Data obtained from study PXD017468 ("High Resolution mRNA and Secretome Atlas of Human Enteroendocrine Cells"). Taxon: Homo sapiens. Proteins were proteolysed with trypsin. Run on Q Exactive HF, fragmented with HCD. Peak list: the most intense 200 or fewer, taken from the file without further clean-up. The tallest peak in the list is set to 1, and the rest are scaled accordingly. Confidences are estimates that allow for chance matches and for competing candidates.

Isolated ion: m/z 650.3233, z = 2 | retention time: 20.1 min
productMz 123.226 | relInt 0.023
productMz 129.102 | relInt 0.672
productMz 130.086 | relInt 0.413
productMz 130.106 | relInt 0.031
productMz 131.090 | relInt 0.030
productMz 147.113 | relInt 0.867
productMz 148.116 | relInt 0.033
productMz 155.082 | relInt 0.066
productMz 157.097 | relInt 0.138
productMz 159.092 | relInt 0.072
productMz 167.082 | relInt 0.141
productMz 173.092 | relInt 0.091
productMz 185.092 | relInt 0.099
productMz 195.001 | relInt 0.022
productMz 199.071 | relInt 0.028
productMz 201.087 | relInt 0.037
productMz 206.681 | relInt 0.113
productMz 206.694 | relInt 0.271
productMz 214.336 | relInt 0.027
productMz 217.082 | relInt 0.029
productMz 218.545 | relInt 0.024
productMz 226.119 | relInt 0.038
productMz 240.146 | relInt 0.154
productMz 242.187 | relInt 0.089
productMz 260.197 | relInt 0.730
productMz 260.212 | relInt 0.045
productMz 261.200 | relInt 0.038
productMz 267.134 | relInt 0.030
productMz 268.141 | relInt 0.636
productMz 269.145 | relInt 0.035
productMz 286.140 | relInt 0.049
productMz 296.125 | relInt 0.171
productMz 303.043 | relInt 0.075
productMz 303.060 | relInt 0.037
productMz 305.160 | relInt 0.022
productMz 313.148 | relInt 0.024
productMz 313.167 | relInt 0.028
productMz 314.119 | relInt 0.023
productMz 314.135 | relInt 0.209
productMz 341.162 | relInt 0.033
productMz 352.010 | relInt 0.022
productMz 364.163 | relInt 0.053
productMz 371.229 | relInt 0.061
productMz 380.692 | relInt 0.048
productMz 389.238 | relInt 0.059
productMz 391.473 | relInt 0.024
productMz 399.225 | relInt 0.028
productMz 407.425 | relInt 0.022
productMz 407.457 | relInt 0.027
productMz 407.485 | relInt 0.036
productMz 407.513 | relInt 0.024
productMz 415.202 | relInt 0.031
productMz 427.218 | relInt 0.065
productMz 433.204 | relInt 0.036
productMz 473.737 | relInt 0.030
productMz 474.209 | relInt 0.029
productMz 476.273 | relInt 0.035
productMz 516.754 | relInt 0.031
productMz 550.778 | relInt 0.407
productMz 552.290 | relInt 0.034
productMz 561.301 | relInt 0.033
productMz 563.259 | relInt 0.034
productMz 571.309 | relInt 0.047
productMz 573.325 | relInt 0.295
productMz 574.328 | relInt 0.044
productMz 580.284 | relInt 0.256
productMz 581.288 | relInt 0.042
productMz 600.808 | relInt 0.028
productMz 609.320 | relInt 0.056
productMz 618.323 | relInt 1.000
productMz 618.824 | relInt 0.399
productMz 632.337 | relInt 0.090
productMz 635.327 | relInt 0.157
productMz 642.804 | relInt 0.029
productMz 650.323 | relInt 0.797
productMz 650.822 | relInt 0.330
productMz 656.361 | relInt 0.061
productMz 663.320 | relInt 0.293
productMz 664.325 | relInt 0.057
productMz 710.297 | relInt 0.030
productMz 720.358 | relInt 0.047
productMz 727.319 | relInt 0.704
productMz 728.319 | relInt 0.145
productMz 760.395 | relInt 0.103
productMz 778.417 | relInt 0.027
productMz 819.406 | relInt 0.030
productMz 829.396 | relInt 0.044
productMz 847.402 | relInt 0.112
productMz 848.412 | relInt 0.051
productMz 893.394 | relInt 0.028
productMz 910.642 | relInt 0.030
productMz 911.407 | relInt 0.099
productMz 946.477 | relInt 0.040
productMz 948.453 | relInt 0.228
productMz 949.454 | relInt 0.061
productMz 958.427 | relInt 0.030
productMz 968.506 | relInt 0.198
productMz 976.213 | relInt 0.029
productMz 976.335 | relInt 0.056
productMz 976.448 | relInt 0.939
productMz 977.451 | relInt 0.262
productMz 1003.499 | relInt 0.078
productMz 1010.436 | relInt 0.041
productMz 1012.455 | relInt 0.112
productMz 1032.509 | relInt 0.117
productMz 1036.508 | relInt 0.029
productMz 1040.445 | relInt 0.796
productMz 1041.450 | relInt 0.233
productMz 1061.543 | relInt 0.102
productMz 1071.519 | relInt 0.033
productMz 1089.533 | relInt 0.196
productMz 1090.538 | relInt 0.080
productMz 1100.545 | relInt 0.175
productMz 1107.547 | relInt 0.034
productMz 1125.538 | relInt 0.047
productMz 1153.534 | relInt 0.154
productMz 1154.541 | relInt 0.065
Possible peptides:
* (pyro)-QRPSGAM(ox)PSEIK | 99%
Theoretical neutral mass: 1298.6289 Da
Cleavages seen: 7 of 11
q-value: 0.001
Protein: Noggin (NOG, Q13253)
Location: 110-121
Organism: Homo sapiens
Order taken from the database: Q1-R2, P3-A6
Annotation:
mz,ion
129.102,y1-H2O
130.086,y1-NH3
130.106,y1-H2O 13C
131.090,y1-NH3 13C
147.113,y1
148.116,y1 13C
157.097,internal PS-CO
167.082,internal PS-H2O
185.092,internal PS
199.071,internal SE-H2O
217.082,internal SE
240.146,a2
242.187,y2-H2O
260.197,y2
261.200,y2 13C
268.141,b2
269.145,b2 13C
296.125,internal PSE-H2O
313.148,internal PSGA
314.135,internal PSE
364.163,b7++
371.229,y3-H2O
389.238,y3
427.218,internal PSEI
476.273,y4
516.754,y10++
552.290,a6
563.259,b6-NH3
573.325,y5
574.328,y5 13C
580.284,b6
581.288,b6 13C
618.323,precursor-CH4SO++
618.824,precursor-CH4SO++ 13C
650.323,precursor++
650.822,precursor++ 13C
656.361,y6-CH4SO
663.320,b7-CH4SO
664.325,b7-CH4SO 13C
710.297,b7-NH3
720.358,y6
727.319,b7
728.319,b7 13C
847.402,b9-CH4SO
848.412,b9-CH4SO 13C
893.394,b9-H2O
911.407,b9
968.506,y10-CH4SO
976.448,b10-CH4SO
977.451,b10-CH4SO 13C
1012.455,a10
1032.509,y10
1040.445,b10
1041.450,b10 13C
1089.533,b11-CH4SO
1090.538,b11-CH4SO 13C
1125.538,a11
1153.534,b11
1154.541,b11 13C